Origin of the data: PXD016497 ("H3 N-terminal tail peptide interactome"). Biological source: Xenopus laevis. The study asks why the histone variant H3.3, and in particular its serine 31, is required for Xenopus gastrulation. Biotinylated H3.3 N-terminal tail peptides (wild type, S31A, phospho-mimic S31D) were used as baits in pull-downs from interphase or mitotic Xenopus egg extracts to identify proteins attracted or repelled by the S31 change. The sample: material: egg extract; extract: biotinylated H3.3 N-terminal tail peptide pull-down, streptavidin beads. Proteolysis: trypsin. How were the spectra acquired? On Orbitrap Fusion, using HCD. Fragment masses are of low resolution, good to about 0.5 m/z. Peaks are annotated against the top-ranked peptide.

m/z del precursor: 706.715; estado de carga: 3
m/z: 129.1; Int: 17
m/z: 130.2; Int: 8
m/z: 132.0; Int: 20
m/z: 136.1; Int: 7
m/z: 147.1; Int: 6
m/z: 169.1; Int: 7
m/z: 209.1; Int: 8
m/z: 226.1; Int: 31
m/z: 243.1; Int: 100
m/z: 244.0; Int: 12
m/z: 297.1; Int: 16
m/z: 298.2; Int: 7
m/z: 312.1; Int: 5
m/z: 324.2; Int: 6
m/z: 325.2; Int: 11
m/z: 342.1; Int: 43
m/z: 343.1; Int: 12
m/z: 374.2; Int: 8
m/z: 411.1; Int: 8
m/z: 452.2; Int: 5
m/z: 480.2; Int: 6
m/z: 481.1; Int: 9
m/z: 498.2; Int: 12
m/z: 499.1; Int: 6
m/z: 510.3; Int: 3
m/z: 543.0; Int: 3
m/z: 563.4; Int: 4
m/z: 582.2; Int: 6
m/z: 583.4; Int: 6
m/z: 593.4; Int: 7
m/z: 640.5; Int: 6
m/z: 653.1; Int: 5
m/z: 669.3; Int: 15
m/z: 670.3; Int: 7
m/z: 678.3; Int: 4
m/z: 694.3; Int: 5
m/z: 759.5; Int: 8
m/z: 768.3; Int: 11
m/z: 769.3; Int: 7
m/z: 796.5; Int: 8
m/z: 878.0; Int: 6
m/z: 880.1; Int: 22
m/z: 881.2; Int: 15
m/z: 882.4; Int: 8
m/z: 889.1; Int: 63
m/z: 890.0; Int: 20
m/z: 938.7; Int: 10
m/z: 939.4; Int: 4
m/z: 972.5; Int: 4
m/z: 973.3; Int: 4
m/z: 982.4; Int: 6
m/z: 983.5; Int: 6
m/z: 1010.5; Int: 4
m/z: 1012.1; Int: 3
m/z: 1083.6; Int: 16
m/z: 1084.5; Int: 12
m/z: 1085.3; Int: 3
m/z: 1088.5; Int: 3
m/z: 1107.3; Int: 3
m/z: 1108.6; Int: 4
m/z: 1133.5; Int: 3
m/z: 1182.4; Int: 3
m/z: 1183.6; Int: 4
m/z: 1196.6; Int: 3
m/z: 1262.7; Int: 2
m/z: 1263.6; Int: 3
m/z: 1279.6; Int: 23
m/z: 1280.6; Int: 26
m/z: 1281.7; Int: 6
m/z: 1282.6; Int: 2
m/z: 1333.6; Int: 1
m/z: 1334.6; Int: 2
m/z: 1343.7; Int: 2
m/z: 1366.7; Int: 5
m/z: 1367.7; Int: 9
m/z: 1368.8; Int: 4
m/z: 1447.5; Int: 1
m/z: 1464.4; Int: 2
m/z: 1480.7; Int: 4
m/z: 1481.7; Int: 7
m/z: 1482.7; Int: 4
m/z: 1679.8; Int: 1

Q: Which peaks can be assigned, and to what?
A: y1 147.1, y3 374.2, y5 582.2, y6 669.3, y7 768.3, y9 982.4, y10 1083.6, y12 1279.6, y12²⁺ 640.5, y13 1366.7, y14 1480.7, y16 1679.8, y17²⁺ 889.1, y18²⁺ 938.7, b2 243.1, b3 342.1, b5 510.3, y1-H2O 129.1, y12-NH3 1262.7, y17-H2O²⁺ 880.1, b2-NH3 226.1, b3-H2O 324.2, b13-NH3 1333.6, y6 M+1 670.3, y7 M+1 769.3, y10 M+1 1084.5

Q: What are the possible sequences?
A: NQVPAQNSPVTTLVSHANIK
Estimated confidence: 0.99

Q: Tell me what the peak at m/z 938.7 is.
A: The ion observed at m/z 938.7 is y18²⁺. It represents the last 18 residues (VPAQNSPVTTLVSHANIK), charge 2+.

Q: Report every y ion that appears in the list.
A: y1, y3, y5, y6, y7, y9, y10, y12, y13, y14, y16, y17 and y18.